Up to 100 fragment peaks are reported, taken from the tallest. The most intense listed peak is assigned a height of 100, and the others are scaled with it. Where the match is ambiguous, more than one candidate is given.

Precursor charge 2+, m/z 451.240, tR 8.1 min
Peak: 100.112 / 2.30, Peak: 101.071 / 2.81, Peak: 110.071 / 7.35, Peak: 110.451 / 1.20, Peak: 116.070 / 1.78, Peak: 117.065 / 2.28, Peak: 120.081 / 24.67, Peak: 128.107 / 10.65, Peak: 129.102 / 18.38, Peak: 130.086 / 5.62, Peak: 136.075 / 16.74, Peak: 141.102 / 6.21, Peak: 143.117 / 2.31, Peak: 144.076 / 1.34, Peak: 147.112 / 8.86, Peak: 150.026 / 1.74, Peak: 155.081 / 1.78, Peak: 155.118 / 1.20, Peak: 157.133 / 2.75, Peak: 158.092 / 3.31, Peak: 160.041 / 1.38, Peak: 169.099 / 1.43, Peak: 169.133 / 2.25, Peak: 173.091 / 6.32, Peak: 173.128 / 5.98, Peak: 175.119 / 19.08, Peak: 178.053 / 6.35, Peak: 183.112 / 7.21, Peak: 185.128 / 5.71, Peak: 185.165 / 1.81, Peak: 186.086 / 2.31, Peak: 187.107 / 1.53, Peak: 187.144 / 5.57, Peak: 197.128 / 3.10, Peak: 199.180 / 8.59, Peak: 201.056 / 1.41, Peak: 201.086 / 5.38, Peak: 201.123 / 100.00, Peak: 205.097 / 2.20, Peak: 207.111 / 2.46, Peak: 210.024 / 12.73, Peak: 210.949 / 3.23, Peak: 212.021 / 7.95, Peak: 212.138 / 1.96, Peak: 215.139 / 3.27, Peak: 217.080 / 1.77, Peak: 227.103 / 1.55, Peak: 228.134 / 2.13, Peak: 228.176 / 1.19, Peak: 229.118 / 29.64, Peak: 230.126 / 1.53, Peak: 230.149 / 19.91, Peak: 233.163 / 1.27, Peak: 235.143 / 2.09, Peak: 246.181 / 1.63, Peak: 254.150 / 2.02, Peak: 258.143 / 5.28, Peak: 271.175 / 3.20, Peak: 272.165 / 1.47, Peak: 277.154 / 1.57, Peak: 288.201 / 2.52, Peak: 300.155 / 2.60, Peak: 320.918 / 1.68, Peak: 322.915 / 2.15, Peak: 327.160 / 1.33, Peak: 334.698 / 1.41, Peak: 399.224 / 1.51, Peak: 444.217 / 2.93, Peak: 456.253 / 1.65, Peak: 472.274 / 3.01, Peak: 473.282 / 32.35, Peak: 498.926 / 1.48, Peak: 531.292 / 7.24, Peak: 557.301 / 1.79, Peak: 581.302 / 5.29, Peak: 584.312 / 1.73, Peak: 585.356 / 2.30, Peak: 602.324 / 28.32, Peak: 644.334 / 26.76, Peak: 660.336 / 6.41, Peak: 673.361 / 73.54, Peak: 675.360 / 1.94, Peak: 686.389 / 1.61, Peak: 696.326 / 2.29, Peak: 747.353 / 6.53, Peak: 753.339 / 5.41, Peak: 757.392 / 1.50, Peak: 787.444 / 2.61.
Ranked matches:
#1 DLAEGQLR (confidence 98%)
PTMs: none
Elemental formula: C37H64N12O14
Calculated mass: 900.4665 Da
Intensity explained: 50%
Bond coverage: 5 of 7
From protein: Cytochrome c oxidase subunit 1+2 (cox1/2, O21042)
Location: 665-672
Order not shown by the fragments: D1-L2, G5-Q6
Interpreted peaks: {"Imm-Q": 101.071, "int(LA-CO)": 157.133, "y1-NH3": 158.092, "int(AE-CO)": 173.091, "y1": 175.119, "int(LA)": 185.128, "int(GQ)": 186.086, "int(AE)": 201.086, "a2": 201.123, "b2": 229.118, "y2-NH3": 271.175, "y2": 288.201, "b3": 300.155, "y4-NH3": 456.253, "y4": 473.282, "y5-H2O": 584.312, "y5": 602.324, "y6": 673.361}

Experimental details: Species in the dataset: Dictyostelium discoideum and Salmonella enterica subsp. enterica serovar Typhimurium str. 14028S. Sample details: fraction: gel slice 2. Digestion was done with trypsin. Precursors were fragmented using HCD; instrument: Q Exactive.